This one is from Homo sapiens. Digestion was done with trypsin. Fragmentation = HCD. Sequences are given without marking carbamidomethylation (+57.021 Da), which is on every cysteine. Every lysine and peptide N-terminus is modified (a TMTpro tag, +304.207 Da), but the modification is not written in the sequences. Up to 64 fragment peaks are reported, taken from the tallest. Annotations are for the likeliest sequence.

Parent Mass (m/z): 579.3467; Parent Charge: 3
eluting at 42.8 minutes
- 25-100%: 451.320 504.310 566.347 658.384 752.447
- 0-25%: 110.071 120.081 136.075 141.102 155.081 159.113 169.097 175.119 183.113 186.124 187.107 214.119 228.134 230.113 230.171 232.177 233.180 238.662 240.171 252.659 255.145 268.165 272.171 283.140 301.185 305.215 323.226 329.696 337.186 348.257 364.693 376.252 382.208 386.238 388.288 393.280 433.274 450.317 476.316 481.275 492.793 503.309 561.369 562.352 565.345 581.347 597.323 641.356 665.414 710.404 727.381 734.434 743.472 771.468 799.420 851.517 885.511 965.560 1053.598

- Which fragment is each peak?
  504.310 b2, 658.384 b4, 566.347 y2, 752.447 y4, 451.320 y1, 376.252 b1, 382.208 internal-PGLN, 771.468 b5, 885.511 b6, 665.414 y3, 305.215 cleaved tag, 155.081 internal-PG, 186.124 internal-NV-CO, 159.113 internal-VS-CO, 476.316 a2, 743.472 a5, 283.140 internal-QPG, 641.356 b4-NH3, 214.119 internal-NV, 228.134 internal-LN, 268.165 internal-PGL, 187.107 internal-VS, 481.275 internal-PGLNV, 169.097 internal-VS-H2O, 348.257 a1, 851.517 y5, 734.434 y4-H2O, 965.560 y6, 1053.598 b8-H2O

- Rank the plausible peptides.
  {"AQPGLNVSVDK": 0.99}

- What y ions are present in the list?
  y1, y2, y3, y4, y5 and y6.